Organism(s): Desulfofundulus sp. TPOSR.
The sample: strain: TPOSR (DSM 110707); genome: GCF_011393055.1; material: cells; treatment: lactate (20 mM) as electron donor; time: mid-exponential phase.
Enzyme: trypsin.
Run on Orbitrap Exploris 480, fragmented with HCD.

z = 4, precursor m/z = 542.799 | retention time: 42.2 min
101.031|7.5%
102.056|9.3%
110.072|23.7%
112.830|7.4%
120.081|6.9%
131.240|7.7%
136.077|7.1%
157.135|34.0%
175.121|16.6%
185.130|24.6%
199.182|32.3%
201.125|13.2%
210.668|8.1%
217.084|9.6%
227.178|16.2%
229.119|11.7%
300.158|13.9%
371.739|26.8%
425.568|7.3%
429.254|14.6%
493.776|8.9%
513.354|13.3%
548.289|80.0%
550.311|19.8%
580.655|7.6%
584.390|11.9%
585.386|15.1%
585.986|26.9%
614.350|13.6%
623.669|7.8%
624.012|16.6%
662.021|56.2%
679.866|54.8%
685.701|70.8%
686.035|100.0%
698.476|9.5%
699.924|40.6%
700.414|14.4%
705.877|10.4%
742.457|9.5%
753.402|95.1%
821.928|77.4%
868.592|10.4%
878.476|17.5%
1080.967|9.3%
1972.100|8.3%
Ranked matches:
* IADLLHFMQLEDAAGRLVR: 99%
Chemical formula: C96H158N28O27S
Monoisotopic mass: 2167.1572 Da
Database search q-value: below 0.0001
Protein match: ATP-binding cassette domain-containing protein (GFC01_06470, A0A6N7IPH9)
Observed mass: 2167.167 Da
Residues whose order the peaks leave open: A13-V18
Assigned peaks: 175.12 y1, 371.74 y7 2+, 429.25 y8 2+, 493.78 y9 2+, 550.31 y10 2+, 614.35 y11 2+, 679.87 y12 2+, 753.40 y13 2+, 821.93 y14 2+, 548.29 y14 3+, 878.48 y15 2+, 585.99 y15 3+, 623.67 y16 3+, 662.02 y17 3+, 685.70 y18 3+, 185.13 b2, 300.16 b3, 157.14 a2, 199.18 int(LL-CO), 201.13 int(DL-CO), 227.18 int(LL), 229.12 int(DL), 102.06 imm E, 110.07 imm H, 120.08 imm F, 686.04 y18 3+ isotope